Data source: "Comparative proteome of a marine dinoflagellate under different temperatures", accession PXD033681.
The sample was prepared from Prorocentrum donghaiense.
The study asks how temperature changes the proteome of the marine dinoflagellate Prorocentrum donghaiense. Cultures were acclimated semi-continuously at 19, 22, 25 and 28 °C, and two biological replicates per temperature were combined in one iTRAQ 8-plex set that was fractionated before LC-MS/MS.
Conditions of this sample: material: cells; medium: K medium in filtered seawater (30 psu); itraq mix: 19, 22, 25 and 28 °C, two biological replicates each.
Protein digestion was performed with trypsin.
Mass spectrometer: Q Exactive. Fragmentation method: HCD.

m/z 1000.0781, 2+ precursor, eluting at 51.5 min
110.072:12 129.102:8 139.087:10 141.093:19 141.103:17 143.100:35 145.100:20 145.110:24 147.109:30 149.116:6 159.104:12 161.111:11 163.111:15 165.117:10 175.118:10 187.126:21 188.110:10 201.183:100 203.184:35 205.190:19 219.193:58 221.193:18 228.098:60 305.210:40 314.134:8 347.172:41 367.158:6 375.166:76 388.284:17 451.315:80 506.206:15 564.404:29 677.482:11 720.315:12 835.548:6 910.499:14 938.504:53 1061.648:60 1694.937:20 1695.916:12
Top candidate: (+42.01)-ANFMK(+304.21)PESALLK(+304.21)
Probability correct: 99%
Mods: acetylation on the N-terminus, an iTRAQ 8-plex tag on K5 and an iTRAQ 8-plex tag on K12
Elemental formula: C77[13C]14H151N21[15N]2O24S
Theoretical neutral mass: 1998.1433 Da
Error: -0.8 ppm
Share of listed intensity explained: 45%
Cleavages seen: 8 of 11
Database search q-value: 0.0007
Protein match: PCI domain-containing protein (PCOR1329_LOCUS43059, A0ABN9TZS1)
Observed mass: 1998.142 Da
Residues the ladder does not order: A1-N2, P6-E7, S8-A9
Identified fragments: 228.10 is b2+, 305.21 is tag ion, 314.13 is int(PES), 347.17 is a3+, 375.17 is b3+, 451.32 is y1+, 506.21 is b4+, 564.40 is y2+, 677.48 is y3+, 835.55 is y5+, 938.50 is b5+, 1061.65 is y7+